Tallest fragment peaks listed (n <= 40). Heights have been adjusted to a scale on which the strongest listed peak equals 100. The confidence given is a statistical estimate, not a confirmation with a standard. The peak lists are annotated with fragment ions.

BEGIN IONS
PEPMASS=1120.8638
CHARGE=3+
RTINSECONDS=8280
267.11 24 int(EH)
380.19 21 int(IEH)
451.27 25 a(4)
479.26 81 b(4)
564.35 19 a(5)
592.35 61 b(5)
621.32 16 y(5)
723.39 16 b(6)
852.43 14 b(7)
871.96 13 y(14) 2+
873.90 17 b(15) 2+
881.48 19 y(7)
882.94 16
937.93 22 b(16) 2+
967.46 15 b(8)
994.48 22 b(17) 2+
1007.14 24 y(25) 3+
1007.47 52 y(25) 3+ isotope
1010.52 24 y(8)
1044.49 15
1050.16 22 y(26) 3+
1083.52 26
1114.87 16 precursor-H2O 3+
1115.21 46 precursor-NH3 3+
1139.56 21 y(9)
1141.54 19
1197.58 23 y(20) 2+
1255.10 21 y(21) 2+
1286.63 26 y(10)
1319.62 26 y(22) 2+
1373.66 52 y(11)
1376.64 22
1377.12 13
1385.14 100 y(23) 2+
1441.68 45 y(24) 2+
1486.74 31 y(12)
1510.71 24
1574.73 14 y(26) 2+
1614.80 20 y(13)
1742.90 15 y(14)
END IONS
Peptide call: VIEHIMEDLDTNADKQLSFEEFIMLMAR + a sodium ion in place of a proton (+21.982 Da) (site open) (0.90)

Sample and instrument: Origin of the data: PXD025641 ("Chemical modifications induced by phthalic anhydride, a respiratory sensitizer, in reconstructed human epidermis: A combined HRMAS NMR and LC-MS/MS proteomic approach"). The sample analysed here came from Homo sapiens. The sample: material: reconstructed human epidermis. The enzyme used for digestion was trypsin. Instrument: Q Exactive HF.